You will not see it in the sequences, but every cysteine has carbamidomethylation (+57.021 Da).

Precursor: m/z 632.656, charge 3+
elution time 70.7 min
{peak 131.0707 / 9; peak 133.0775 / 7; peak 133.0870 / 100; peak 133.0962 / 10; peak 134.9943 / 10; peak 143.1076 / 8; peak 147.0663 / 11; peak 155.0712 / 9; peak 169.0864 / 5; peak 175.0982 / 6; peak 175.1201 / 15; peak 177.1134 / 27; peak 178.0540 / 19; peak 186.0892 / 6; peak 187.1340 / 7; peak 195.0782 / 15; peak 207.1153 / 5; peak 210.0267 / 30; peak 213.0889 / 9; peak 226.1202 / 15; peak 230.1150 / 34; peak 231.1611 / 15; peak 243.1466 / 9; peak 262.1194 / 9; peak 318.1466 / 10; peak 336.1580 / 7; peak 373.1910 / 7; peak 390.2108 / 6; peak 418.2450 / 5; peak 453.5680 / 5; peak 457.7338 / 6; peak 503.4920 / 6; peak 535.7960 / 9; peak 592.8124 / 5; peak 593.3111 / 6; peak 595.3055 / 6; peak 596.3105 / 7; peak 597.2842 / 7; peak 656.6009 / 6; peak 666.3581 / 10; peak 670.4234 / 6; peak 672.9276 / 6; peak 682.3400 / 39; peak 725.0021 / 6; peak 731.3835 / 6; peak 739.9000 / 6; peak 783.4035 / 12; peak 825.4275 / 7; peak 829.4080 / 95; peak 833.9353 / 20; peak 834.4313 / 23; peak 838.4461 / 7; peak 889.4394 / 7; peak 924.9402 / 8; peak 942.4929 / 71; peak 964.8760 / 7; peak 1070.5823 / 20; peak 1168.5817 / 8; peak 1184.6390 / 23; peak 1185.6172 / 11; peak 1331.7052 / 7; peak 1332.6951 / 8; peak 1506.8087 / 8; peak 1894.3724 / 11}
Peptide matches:
  TQTSFFNKLFSCFIR [high, 99%]
Elemental formula: C88H130N22O23S
Matched intensity: 51%
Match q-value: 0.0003
Fragment ions: 829.4080 -> y6, 942.4929 -> y7, 682.3400 -> y5, 230.1150 -> b2, 834.4313 -> y13++ isotope, 1184.6390 -> y9, 1070.5823 -> y8, 833.9353 -> y13++, 175.1201 -> y1, 783.4035 -> y12++, 666.3581 -> y10++, 318.1466 -> TSF-H2O internal, 535.7960 -> y8++, 243.1466 -> NK internal, 262.1194 -> FN internal, 213.0889 -> b2-NH3, 1331.7052 -> y10, 889.4394 -> y14-NH3++, 825.4275 -> y13-NH3++, 336.1580 -> TSF internal, 739.9000 -> y11++, 593.3111 -> y9++ isotope, 731.3835 -> y11-NH3++, 595.3055 -> y4, 418.2450 -> y3-NH3, 592.8124 -> y9++

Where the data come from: Sample source (organism): Arabidopsis thaliana. Recorded for this sample: strain: Col-0; material: seedlings; time: 2 weeks old. Proteins were cut into peptides with trypsin. Run on Q Exactive, fragmented with HCD.